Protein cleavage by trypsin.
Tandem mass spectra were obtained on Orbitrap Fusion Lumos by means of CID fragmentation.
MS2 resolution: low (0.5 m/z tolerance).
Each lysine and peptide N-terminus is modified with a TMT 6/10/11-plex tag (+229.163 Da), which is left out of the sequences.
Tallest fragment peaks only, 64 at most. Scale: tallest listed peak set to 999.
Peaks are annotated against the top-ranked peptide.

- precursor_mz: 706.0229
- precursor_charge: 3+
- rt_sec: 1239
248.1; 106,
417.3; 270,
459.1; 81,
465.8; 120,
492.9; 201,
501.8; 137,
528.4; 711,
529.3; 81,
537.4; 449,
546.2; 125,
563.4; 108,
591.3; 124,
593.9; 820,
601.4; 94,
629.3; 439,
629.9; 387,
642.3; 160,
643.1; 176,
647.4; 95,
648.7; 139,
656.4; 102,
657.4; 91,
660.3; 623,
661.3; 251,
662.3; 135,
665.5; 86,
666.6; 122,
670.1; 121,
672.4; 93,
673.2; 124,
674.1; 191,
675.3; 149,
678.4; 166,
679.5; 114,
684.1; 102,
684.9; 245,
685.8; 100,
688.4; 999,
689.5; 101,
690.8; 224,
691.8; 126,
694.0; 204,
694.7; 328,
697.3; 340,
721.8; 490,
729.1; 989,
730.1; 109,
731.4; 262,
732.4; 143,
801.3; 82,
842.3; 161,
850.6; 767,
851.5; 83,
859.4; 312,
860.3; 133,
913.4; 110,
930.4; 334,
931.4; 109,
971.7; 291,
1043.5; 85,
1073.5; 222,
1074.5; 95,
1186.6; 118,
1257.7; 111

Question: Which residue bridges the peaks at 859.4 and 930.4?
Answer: Difference 71.0, in line with alanine (A) (residue mass 71.0).

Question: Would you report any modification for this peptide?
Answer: No modifications to list.

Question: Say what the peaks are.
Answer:
m/z 417.3: y3
m/z 465.8: y8 2+
m/z 528.4: b8-H2O 2+
m/z 537.4: b8 2+
m/z 546.2: y4
m/z 593.9: b9 2+
m/z 601.4: b3 or y11 2+
m/z 629.3: b10 2+
m/z 642.3: y5-H2O
m/z 660.3: y5
m/z 661.3: y5 isotope
m/z 672.4: b4
m/z 729.1: b12 2+
m/z 731.4: y6
m/z 732.4: y6 isotope
m/z 801.3: b5
m/z 842.3: y7-NH3
m/z 850.6: b14 2+
m/z 859.4: y7
m/z 860.3: y7 isotope
m/z 913.4: y8-NH3
m/z 930.4: y8
m/z 931.4: y8 isotope
m/z 971.7: b16 2+
m/z 1043.5: y9
m/z 1073.5: b8
m/z 1074.5: b8 isotope
m/z 1186.6: b9
m/z 1257.7: b10

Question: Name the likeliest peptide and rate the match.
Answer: ELEAENSALAQANENQR
Confidence: firm

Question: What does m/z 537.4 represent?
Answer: m/z 537.4 is assigned as b8 2+, that is, the first 8 residues (ELEAENSA), charge 2+.

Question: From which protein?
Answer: Nck-associated protein 5-like (NCKAP5L, Q9HCH0), residues 39 to 55.